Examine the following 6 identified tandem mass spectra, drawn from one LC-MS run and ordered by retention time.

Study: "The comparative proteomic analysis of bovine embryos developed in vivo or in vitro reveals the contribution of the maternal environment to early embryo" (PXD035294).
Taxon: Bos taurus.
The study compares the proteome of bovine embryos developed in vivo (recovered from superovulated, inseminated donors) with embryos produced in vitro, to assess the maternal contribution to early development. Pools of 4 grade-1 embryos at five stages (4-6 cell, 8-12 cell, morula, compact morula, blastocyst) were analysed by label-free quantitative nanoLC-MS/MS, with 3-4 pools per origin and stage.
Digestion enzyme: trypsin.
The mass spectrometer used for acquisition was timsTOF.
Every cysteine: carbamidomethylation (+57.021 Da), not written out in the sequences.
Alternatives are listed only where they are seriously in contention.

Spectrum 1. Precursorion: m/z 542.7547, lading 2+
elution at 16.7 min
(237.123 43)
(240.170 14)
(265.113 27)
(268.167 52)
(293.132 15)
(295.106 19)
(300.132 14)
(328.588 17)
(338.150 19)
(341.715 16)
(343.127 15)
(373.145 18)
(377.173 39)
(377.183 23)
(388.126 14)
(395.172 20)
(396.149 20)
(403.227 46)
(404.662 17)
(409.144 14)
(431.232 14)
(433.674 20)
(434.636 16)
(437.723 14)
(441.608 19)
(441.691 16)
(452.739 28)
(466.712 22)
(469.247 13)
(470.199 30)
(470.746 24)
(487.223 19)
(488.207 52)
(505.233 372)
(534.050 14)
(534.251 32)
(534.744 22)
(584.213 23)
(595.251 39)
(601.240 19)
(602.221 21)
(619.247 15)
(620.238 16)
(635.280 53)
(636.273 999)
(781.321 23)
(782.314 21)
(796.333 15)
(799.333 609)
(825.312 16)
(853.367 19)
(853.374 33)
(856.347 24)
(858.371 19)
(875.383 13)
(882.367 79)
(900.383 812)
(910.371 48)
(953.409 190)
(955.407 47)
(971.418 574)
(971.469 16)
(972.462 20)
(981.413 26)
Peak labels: y3 = 377.173, y4 = 505.233, y5 = 636.273, y6 = 799.333, y7 = 900.383, y8 = 971.418, y4-18 = 487.223, y4-17 = 488.207, y5-17 = 619.247, y6-18 = 781.321, y6-17 = 782.314, y7-18 = 882.367, y7-18^2 = 441.691, y8-18 = 953.409, b3-18 = 268.167
Candidate: IATYMQSDR (99%)
Modifications: none | Elemental formula: C45H73N13O16S | Share of listed intensity explained: 78% | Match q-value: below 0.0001 | Protein's organism: Bos taurus | Residues whose order the peaks leave open: S7-R9

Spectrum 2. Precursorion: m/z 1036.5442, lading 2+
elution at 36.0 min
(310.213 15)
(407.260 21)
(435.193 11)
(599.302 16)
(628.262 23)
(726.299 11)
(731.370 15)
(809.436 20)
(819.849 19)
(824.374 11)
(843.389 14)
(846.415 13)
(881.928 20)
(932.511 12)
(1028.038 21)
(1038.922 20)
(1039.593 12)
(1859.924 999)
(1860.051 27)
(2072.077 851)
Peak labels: y5 = 599.302, y7 = 809.436, y17 = 1859.924, b3 = 310.213, b4 = 407.260, precursor-17^2 = 1028.038, precursor = 2072.077
Candidate: VIPPPGQTEDTKPIPEPEK (90%)
Modifications: none | Elemental formula: C93H150N22O31 | Share of listed intensity explained: 90% | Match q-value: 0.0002 | Protein's organism: Bos taurus | Residues whose order the peaks leave open: V1-I2, P5-K12, P13-I14, P15-K19

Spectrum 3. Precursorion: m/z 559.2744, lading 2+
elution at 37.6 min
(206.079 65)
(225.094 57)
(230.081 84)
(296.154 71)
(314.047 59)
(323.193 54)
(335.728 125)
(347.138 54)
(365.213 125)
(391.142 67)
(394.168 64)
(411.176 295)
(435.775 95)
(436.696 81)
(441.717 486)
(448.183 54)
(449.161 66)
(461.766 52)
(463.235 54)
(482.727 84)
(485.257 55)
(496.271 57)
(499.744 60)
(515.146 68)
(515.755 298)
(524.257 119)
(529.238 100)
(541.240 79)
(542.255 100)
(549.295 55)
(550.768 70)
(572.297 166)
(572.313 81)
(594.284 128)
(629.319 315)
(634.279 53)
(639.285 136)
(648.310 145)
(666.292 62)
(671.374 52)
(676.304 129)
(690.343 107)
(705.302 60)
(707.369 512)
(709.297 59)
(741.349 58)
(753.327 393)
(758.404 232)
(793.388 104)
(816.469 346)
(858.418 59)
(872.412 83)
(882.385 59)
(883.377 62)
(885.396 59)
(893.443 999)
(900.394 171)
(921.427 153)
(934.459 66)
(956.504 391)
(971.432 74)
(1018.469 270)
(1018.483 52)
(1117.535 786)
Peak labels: y3 = 365.213, y5 = 594.284, y6 = 707.369, y7 = 893.443, y8^2 = 515.755, b2 = 225.094, b3 = 411.176, b4 = 524.257, b5 = 639.285, b6 = 753.327, b7 = 900.394, b8 = 971.432, y6-17 = 690.343, b7-18 = 882.385, b7-17 = 883.377, precursor = 1117.535, int. DNFA = 448.183, int. WLDN = 529.238
Candidate: SHWLDNFAK (99%)
Modifications: none | Elemental formula: C52H72N14O14 | Share of listed intensity explained: 47% | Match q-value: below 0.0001 | Protein's organism: Bos taurus | Residues whose order the peaks leave open: none

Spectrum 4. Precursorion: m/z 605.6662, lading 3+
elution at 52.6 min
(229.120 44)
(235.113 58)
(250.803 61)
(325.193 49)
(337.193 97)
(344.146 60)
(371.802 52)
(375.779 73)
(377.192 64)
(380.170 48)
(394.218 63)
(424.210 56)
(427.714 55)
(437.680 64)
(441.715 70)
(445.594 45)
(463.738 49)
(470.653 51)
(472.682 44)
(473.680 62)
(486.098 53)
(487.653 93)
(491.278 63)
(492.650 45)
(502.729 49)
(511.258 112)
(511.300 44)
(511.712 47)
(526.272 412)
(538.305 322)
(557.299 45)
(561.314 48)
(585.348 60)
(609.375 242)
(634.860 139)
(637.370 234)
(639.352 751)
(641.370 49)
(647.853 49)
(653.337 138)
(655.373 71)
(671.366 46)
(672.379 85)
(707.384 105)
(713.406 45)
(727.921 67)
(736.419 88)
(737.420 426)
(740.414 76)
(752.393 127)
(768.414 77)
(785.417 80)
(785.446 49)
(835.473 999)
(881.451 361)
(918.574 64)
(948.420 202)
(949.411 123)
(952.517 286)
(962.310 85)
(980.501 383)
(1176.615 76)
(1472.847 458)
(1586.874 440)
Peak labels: y6 = 526.272, y7 = 639.352, y9 = 835.473, y15^2 = 736.419, y16 = 1586.874, b2 = 229.120, b3 = 344.146, b8 = 881.451, b9 = 980.501, b11 = 1176.615, y4-18 = 394.218, y15-17^2 = 727.921, y16-17^2 = 785.417, a9 = 952.517, int. PARVN = 538.305, int. PVIGGH = 561.314
Candidate: DLDPARVNVPVIGGHAGK (90%)
Modifications: none | Elemental formula: C79H131N25O24 | Share of listed intensity explained: 50% | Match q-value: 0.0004 | Protein's organism: Bos taurus | Residues whose order the peaks leave open: D1-L2, P4-N8, P10-V11, G13-K18

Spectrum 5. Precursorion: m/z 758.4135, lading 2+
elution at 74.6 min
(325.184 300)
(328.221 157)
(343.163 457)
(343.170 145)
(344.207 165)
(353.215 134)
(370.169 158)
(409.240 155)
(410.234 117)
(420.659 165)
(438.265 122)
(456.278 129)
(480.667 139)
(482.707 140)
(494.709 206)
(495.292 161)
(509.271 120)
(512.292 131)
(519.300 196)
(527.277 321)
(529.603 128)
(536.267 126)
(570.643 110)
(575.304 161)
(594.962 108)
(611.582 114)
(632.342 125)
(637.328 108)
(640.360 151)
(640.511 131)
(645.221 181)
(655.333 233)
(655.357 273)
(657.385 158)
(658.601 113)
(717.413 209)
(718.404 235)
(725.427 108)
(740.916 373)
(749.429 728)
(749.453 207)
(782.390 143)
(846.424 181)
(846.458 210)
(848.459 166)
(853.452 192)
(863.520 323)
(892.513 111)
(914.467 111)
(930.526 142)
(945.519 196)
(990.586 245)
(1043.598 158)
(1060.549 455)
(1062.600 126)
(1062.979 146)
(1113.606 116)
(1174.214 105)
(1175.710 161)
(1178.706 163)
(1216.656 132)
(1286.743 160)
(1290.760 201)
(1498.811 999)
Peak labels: y7 = 717.413, y8 = 846.458, y9 = 945.519, y10 = 1060.549, y12 = 1286.743, b4 = 456.278, b3-18 = 325.184, b4-18 = 438.265, b7-17 = 782.390
Candidate: QTLLDVETVALDAK (90%)
Modifications: none | Elemental formula: C66H114N16O24 | Share of listed intensity explained: 15% | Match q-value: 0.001 | Protein's organism: Bos taurus | Residues whose order the peaks leave open: Q1-T2, T8-K14

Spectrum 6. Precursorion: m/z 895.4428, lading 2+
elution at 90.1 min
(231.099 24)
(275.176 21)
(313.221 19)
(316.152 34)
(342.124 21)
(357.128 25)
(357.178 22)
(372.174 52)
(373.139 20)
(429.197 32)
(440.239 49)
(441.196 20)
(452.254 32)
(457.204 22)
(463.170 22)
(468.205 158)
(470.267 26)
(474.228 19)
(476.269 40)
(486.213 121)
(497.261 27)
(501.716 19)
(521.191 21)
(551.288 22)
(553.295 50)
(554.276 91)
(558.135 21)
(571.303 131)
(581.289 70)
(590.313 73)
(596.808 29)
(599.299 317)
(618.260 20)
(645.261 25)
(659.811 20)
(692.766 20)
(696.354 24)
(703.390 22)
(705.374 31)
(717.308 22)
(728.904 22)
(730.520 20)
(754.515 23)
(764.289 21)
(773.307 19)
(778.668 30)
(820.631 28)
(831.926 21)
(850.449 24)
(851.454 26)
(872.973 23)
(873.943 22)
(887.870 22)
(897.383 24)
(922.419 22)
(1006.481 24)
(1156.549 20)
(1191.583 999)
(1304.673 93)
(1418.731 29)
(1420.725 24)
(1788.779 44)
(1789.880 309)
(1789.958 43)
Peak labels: y4 = 476.269, y5 = 590.313, y6 = 703.390, y10 = 1191.583, y11 = 1304.673, y13 = 1418.731, b3 = 372.174, b4 = 429.197, b5 = 486.213, b6 = 599.299, b7 = 696.354, b5-18 = 468.205, b6-18 = 581.289, b9-18 = 922.419, a2 = 231.099, a6 = 571.303, precursor = 1789.880, int. ELGG = 357.178
Candidate: EELGGLPEDFLNSLEK (99%)
Modifications: none | Elemental formula: C79H124N18O29 | Share of listed intensity explained: 67% | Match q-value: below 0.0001 | Protein's organism: Bos taurus | Residues whose order the peaks leave open: E1-L3, E8-F10, S13-K16